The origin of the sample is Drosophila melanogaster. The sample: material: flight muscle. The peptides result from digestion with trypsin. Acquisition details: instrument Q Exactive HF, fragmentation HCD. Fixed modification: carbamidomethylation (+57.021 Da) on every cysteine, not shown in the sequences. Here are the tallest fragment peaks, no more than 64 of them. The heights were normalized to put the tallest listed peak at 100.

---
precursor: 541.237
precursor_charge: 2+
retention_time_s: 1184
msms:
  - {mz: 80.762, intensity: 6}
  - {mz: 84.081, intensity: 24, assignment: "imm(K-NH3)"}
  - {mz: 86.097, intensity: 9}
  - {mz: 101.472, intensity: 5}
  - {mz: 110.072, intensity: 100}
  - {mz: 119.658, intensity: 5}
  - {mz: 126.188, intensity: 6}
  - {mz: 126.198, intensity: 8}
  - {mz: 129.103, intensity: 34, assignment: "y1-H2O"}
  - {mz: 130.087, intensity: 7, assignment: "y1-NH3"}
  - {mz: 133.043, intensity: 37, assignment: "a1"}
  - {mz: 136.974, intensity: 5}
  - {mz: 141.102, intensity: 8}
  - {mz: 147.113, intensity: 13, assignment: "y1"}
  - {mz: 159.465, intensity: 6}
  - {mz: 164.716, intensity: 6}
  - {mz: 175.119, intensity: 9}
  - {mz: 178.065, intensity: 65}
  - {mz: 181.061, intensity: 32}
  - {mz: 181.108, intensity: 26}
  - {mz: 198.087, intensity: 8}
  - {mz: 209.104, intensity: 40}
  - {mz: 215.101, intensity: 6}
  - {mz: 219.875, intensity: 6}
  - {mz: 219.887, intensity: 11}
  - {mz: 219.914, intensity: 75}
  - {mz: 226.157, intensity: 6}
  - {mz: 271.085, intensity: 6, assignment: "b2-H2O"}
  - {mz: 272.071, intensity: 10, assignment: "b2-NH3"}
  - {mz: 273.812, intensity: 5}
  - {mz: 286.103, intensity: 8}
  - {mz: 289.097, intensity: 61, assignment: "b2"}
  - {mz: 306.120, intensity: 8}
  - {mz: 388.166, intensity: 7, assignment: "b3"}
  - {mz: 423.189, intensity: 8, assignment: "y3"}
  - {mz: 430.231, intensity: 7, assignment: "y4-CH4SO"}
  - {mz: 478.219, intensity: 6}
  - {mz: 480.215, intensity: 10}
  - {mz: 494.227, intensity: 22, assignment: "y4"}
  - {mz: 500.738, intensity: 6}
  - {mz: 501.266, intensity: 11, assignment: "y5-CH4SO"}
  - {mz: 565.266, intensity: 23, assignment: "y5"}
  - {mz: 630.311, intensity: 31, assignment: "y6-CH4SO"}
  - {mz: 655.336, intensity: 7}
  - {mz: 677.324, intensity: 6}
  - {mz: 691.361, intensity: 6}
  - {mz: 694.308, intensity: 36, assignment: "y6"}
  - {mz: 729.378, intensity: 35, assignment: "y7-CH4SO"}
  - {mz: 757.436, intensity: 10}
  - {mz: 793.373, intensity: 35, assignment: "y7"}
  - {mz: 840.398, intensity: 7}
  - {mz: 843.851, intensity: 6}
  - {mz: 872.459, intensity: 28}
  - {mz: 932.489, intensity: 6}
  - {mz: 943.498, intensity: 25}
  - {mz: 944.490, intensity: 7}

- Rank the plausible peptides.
  CQVEAAM[+15.9949]EK
Probability: 0.99